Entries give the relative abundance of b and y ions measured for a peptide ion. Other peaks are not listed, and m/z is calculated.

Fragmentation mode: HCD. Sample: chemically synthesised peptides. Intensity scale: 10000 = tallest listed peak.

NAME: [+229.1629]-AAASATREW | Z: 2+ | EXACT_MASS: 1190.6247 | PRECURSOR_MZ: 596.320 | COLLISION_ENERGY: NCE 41
205.097[1700] y1
301.207[5098] b1
334.140[400] y2
372.244[4299] b2
429.753[3101] b7(2+)
443.282[5498] b3
490.241[800] y3
494.275[900] b8(2+)
530.314[10000] b4
591.289[900] y4
601.351[8398] b5
662.326[1000] y5
702.398[3701] b6
749.358[1700] y6
820.395[2200] y7
891.432[4500] y8
$$$$

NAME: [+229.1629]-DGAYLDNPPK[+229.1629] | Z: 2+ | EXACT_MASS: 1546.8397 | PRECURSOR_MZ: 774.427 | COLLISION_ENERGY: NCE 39
345.197[3201] b1
376.276[6299] y1
402.219[2000] b2
473.256[5000] b3
473.328[4500] y2
570.381[10000] y3
636.319[4500] b4
684.424[3201] y4
749.403[1600] b5
799.451[700] y5
864.430[6401] b6
912.535[400] y6
978.473[3401] b7
1203.657[200] y9
$$$$

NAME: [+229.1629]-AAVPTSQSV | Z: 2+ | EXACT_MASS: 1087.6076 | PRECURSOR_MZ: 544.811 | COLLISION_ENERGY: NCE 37
118.086[600] y1
205.118[1500] y2
301.207[400] b1
372.244[2800] b2
471.313[10000] b3
568.366[100] b4
669.413[1801] b5
756.445[800] b6
884.504[300] b7
$$$$

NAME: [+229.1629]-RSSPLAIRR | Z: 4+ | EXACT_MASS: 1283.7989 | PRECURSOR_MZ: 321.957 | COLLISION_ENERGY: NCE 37
175.119[10000] y1
193.639[1700] b1(2+)
222.656[400] y3(2+)
237.155[800] b2(2+)
258.174[1100] y4(2+)
280.671[6699] b3(2+)
314.716[2100] y5(2+)
329.198[1000] b4(2+)
331.220[400] y2
363.243[2900] y6(2+)
370.903[300] b8(3+)
385.740[1700] b5(2+)
406.759[700] y7(2+)
421.258[800] b6(2+)
444.304[400] y3
450.275[800] y8(2+)
628.425[600] y5
657.388[400] b4
770.472[600] b5
$$$$

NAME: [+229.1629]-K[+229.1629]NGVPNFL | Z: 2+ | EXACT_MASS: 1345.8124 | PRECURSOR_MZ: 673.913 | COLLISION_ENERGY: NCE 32
132.102[200] y1
279.170[1200] y2
393.213[400] y3
429.284[10000] b4(2+)
477.810[600] b5(2+)
490.266[3899] y4
534.832[8398] b6(2+)
587.428[1000] b1
608.366[5298] b7(2+)
758.492[2400] b3
857.561[5601] b4
1068.657[600] b6
$$$$

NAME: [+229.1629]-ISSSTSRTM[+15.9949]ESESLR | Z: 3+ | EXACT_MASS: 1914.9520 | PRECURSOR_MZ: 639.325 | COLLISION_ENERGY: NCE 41
175.119[10000] y1
288.203[781] y2
343.254[2344] b1
375.235[3438] y3
430.286[1250] b2
474.769[1094] b7(2+)
504.278[938] y4
517.318[1562] b3
591.310[3906] y5
604.350[2344] b4
705.398[1719] b5
720.352[2344] y6
771.369[469] b12(2+)
787.360[312] y14(2+)
792.430[1562] b6
$$$$

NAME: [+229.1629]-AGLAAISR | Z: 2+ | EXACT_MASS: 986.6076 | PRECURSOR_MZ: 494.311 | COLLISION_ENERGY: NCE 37
175.119[5200] y1
262.151[700] y2
301.207[1300] b1
358.229[800] b2
375.235[300] y3
446.272[500] y4
471.313[2100] b3
517.309[900] y5
542.350[5000] b4
613.387[10000] b5
630.393[400] y6
687.415[2200] y7
726.471[2300] b6
813.503[1700] b7
$$$$

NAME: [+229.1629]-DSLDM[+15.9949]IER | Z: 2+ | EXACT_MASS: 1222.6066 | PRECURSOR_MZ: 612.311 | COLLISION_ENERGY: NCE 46
175.119[6802] y1
304.162[700] y2
345.197[2400] b1
417.246[700] y3
432.229[2700] b2
545.313[1899] b3
660.340[10000] b4
807.376[200] b5
$$$$

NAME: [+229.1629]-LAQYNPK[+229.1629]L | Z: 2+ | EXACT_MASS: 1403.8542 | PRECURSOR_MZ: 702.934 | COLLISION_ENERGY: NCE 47
343.254[10000] b1
414.291[7300] b2
489.360[1100] y2
542.350[6001] b3
586.413[5200] y3
700.456[700] y4
705.413[1300] b4
819.456[1200] b5
863.519[200] y5
$$$$

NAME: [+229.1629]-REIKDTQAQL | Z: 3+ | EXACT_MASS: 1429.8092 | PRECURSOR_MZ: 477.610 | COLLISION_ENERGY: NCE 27
132.102[1700] y1
260.160[500] y2
331.198[200] y3
378.750[900] b4(2+)
436.264[2500] b5(2+)
486.787[2300] b6(2+)
550.817[10000] b7(2+)
586.335[8599] b8(2+)
650.365[7202] b9(2+)
$$$$

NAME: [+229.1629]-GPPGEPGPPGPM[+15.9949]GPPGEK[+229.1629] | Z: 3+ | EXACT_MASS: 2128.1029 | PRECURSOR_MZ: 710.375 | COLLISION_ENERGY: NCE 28
287.192[600] b1
330.200[700] y4(2+)
376.276[1000] y1
378.726[3701] y5(2+)
384.244[300] b2
407.237[400] y6(2+)
480.755[200] y7(2+)
505.318[300] y2
529.281[3601] y8(2+)
538.319[1300] b4
557.792[300] y9(2+)
562.340[700] y3
606.318[1899] y10(2+)
654.845[7900] y11(2+)
659.393[2700] y4
667.361[10000] b5
683.355[1000] y12(2+)
731.882[4700] y13(2+)
756.445[3301] y5
764.414[300] b6
813.467[3000] y6
821.435[7100] b7
918.488[500] b8
960.502[300] y7
1057.555[1100] y8
1072.562[2000] b10
1114.576[800] y9
1211.629[2200] y10
1316.651[200] b12
1373.672[400] b13
$$$$